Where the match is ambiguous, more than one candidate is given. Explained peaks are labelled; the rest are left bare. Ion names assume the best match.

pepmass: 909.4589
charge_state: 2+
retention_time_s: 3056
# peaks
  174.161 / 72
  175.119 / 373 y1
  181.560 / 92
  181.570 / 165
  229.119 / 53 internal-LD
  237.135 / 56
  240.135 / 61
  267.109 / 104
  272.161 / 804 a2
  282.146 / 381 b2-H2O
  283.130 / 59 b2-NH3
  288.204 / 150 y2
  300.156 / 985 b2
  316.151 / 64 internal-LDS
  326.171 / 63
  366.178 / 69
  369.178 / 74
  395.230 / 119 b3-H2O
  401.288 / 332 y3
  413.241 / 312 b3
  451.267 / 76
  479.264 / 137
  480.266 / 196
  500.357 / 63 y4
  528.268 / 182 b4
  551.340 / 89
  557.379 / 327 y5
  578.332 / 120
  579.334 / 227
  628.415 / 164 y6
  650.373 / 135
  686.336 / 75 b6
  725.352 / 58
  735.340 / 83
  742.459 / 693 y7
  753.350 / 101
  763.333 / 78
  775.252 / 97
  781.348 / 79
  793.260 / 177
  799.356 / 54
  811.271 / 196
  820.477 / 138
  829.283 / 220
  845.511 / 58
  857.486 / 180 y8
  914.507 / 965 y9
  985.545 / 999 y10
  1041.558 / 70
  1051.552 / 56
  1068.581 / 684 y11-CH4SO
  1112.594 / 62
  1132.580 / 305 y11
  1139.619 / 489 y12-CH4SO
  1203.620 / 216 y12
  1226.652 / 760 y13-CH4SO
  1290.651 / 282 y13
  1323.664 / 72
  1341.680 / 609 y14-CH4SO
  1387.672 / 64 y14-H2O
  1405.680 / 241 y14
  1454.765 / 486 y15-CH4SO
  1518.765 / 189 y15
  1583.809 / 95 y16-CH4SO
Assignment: K[Acetyl]ELDSAM[Oxidation]AGDNAGVLLR
Match confidence: 90%
Other candidates: [Acetyl]-KELDSAM[Oxidation]AGDNAGVLLR, probability 10%
Formula: C75H128N22O28S | Mass error: +2.4 ppm | Matched intensity: 78% | Bond coverage: 15 of 16 | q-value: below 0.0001 | Species: Saccharomyces cerevisiae | Precursor neutral mass: 1816.903 Da | Residues whose order the peaks leave open: K1-E2

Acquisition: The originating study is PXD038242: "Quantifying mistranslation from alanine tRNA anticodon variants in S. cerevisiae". The analysed material came from Saccharomyces cerevisiae. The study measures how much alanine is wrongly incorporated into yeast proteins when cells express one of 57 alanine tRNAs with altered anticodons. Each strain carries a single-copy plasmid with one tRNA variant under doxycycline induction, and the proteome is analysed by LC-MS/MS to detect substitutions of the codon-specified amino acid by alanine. Recorded for this sample: material: cells; medium: medium lacking leucine and uracil. Proteins were cut into peptides with trypsin. Spectra were recorded on Orbitrap Eclipse using HCD fragmentation.